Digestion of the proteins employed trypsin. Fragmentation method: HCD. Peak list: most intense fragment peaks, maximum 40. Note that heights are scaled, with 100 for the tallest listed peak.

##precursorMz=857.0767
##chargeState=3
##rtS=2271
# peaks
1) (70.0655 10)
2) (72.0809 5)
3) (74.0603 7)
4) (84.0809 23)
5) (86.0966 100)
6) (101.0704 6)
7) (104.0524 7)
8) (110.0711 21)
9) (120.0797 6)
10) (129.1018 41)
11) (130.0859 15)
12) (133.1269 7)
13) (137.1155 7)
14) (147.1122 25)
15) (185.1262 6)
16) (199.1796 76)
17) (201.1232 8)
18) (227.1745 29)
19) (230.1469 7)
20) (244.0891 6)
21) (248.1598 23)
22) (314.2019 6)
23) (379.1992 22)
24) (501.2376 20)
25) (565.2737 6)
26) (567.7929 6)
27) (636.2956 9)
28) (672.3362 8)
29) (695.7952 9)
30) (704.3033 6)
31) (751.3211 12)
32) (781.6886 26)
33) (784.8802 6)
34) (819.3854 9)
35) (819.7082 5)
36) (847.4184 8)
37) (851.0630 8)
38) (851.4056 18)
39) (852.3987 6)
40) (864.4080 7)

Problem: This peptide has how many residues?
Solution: Length: 22 residues.

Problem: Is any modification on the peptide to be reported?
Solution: No, none.

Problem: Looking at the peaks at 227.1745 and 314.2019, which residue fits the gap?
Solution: The step is 87.0274; serine (S) has residue mass 87.0320 and matches it.

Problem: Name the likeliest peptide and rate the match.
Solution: IISSFKNKEDQYDHLDAADMTK, 99%

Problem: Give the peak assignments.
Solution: 74.0603 -> y1(2+) | 84.0809 -> K-NH3 immonium | 86.0966 -> L/I immonium | 101.0704 -> Q immonium | 104.0524 -> M immonium | 110.0711 -> H immonium | 120.0797 -> F immonium | 129.1018 -> y1-H2O | 130.0859 -> y1-NH3 | 147.1122 -> y1 | 199.1796 -> a2 | 201.1232 -> int IS | 227.1745 -> b2 | 230.1469 -> y2-H2O | 248.1598 -> y2 | 314.2019 -> b3 | 379.1992 -> y3 | 501.2376 -> y9(2+) | 636.2956 -> y6 | 695.7952 -> y12-NH3(2+) | 704.3033 -> y12(2+) | 751.3211 -> y7 | 781.6886 -> y20(3+) | 784.8802 -> b13(2+) | 819.3854 -> y21(3+) | 851.0630 -> p-H2O(3+) | 851.4056 -> p-NH3(3+) | 864.4080 -> y8